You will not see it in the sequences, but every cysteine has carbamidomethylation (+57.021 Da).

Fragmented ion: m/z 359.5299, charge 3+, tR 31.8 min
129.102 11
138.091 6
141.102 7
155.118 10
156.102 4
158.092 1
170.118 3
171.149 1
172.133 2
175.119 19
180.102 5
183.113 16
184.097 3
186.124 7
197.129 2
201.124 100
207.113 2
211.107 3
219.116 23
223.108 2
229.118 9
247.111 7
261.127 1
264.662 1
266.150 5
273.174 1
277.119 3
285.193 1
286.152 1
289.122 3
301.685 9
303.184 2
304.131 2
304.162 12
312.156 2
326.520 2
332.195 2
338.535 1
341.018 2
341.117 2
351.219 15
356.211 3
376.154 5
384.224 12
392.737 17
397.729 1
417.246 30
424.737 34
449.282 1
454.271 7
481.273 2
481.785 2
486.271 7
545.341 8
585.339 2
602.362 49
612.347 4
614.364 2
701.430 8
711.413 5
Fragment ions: y1 at 175.12; y2 at 304.16; y3 at 417.25; y4 at 545.34; y4++ at 273.17; y5 at 602.36; y5++ at 301.69; y6 at 701.43; y6++ at 351.22; y7++ at 424.74; b2 at 229.12; b3 at 376.15; y1-NH3 at 158.09; y2-H2O at 286.15; y4-NH3++ at 264.66; y5-NH3 at 585.34; y7-CH4SO++ at 392.74; b2-H2O at 211.11; b3-CH4SO at 312.16; a2 at 201.12; internal-GK at 186.12; internal-M[Oxidation]V-CO at 219.12; internal-M[Oxidation]V at 247.11; internal-LM[Oxidation] at 261.13; internal-VGK at 285.19; internal-M[Oxidation]VG at 304.13
Leading candidate: DLM[Oxidation]VGKLER [secure]
Molecular formula: C45H81N13O15S; Calculated monoisotopic mass: 1075.5696 Da; Precursor error: -1.6 ppm; Protein match: Protein LZIC (LZIC, Q8WZA0); Position in protein: 116-124; Protein's organism: Homo sapiens; Measured neutral mass: 1075.568 Da

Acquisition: organism=Homo sapiens. Protease used: trypsin. How were the ions fragmented? By HCD.